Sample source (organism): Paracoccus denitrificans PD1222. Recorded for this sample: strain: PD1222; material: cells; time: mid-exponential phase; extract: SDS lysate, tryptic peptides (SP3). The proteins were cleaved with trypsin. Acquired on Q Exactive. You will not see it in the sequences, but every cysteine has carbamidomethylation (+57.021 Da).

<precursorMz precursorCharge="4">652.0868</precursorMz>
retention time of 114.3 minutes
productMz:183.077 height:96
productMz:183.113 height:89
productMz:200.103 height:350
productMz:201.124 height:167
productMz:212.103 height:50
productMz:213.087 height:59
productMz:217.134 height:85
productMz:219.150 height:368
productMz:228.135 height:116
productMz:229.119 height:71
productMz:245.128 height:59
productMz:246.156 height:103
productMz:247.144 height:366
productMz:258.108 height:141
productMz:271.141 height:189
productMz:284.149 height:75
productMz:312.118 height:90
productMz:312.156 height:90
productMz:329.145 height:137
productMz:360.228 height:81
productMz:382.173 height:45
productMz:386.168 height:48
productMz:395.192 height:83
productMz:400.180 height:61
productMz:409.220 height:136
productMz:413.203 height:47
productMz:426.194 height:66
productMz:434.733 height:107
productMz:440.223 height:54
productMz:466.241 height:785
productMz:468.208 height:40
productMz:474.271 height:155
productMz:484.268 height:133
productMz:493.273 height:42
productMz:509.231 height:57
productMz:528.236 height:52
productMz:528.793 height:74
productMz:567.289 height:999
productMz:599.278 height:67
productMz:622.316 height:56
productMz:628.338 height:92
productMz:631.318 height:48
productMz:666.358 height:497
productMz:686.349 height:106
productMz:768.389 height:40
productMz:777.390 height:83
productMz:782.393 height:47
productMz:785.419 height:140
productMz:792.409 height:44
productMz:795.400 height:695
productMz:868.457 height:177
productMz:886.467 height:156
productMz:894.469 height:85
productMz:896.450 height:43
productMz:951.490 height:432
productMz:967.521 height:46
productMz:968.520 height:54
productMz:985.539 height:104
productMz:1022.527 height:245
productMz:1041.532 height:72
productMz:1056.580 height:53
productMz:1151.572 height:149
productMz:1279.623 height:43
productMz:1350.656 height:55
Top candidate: FVINPDVTVAQAAQEAGVEVTGYAR (high, 99%)
Mods: none
Chemical formula: C115H181N31O38
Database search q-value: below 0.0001
Species: Paracoccus denitrificans
Measured neutral mass: 2604.318 Da
Order not shown by the fragments: F1-V2, P5-D6, Q11-A12, A24-R25
Fragment assignments: 567.29 y5, 466.24 y4, 795.40 y7, 666.36 y6, 951.49 y9, 219.15 a2, 247.14 b2, 200.10 AQ internal, 1022.53 y10, 271.14 AQA internal, 868.46 b8-H2O, 201.12 VT internal, 886.47 b8, 474.27 b4, 1151.57 y11, 258.11 QE internal, 785.42 b7, 329.15 AQE internal, 409.22 y3, 228.14 IN internal, 686.35 b6, 985.54 b9, 246.16 y2, 312.16 PDV internal, 183.11 VT-H2O internal, 894.47 y8, 777.39 y7-H2O, 360.23 b3, 284.15 y5(2+), 229.12 VE internal, 400.18 AAQE internal, 213.09 PD internal, 1350.66 y13, 968.52 b9-H2O M+1, 1056.58 b10, 212.10 NP internal, 631.32 y12-H2O(2+), 386.17 QEAG internal, 413.20 PDVT internal, 967.52 b9-H2O, 1279.62 y12, 768.39 b7-NH3